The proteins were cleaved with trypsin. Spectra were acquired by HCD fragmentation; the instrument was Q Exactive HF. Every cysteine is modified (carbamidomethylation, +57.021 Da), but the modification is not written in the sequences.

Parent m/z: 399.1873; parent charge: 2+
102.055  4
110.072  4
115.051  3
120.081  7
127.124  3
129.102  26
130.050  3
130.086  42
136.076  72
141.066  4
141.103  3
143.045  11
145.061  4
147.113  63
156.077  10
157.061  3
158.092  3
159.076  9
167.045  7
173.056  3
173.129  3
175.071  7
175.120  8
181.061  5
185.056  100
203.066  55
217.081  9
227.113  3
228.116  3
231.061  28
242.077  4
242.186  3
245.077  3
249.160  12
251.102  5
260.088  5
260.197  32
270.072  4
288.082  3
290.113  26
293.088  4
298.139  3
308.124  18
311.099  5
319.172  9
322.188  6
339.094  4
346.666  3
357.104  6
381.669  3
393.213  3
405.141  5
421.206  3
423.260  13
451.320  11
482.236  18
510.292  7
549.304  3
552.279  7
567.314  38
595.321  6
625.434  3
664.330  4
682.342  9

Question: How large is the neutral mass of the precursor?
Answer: First m/z − 1.00728, then × 2: 796.360 Da.

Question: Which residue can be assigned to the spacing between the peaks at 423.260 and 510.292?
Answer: The step is 87.032; serine (S) has residue mass 87.032 and matches it.

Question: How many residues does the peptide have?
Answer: 7 residues long.

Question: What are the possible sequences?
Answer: DDGSYIK
ID confidence: 99%

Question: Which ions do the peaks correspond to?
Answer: {"129.102": "y1-H2O", "130.086": "y1-NH3", "136.076": "immonium Y", "145.061": "internal GS", "147.113": "y1", "173.056": "internal DG", "203.066": "a2", "231.061": "b2", "242.186": "y2-H2O", "251.102": "internal SY", "260.088": "a3", "260.197": "y2", "270.072": "b3-H2O", "288.082": "b3", "290.113": "internal GSY-H2O", "308.124": "internal GSY", "357.104": "b4-H2O", "421.206": "internal GSYI", "423.260": "y3", "510.292": "y4", "549.304": "y5-H2O", "567.314": "y5", "664.330": "y6-H2O", "682.342": "y6"}